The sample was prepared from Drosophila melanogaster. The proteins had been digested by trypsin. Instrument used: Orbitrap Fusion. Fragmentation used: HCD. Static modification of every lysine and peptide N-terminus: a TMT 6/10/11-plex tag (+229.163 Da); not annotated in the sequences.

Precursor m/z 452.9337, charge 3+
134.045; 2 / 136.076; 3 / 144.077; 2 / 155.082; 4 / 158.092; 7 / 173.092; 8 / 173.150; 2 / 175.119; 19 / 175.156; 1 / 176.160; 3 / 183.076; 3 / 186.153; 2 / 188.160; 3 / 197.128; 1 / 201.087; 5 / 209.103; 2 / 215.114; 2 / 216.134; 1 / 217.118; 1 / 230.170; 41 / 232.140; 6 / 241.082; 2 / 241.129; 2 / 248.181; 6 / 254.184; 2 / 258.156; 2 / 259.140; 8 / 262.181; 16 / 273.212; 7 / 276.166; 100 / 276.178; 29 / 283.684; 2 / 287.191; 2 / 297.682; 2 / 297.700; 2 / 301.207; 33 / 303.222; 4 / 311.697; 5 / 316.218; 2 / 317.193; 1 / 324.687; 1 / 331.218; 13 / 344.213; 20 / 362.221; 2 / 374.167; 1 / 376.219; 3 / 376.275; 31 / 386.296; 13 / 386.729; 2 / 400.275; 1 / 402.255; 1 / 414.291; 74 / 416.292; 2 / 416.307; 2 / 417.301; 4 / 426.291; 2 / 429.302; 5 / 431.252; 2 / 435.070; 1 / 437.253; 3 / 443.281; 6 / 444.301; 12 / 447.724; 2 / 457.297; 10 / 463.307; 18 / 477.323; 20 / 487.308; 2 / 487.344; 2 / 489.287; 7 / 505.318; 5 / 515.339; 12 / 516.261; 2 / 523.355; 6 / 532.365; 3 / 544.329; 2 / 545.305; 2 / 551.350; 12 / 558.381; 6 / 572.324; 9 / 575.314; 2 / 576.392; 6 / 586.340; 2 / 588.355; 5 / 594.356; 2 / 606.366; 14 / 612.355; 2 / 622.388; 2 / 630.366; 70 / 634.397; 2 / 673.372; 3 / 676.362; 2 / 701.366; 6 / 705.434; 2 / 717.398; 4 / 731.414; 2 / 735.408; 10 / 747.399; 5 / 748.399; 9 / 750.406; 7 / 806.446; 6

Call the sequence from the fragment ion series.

The precursor sits at m/z 452.9337 with charge 3+, so the neutral mass is 1355.779 Da.

y series, C-terminal residue first, counted from water plus a proton (19.018):
y1 376.275: +357.257 = K(+229.16)
y2 477.323: +101.048 = T
y3 606.366: +129.043 = E
y4 735.408: +129.042 = E
y5 806.446: +71.038 = A
Intact peptide (MH+) less the final y ion: 550.34 = an unresolved gap

Starting from a proton (1.007), the b series reads from the N-terminus:
b1 301.207: +300.200 = A with the terminal +229.16
b2 414.291: +113.084 = L/I
b3 551.350: +137.059 = H
b4 622.388: +71.038 = A

Sequence matched: ALHAEETK (theoretical mass 1355.781 Da). Caveat: nothing in these steps tells L from I.

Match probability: 0.99
Ions assigned: 230.170: intact tag | 273.212: a1 | 276.178: b3^2+ | 301.207: b1 | 311.697: b4^2+ | 376.219: b5^2+ | 376.275: y1 | 386.296: a2 | 414.291: b2 | 477.323: y2 | 523.355: a3 | 551.350: b3 | 588.355: y3-H2O | 606.366: y3 | 622.388: b4 | 717.398: y4-H2O | 735.408: y4 | 806.446: y5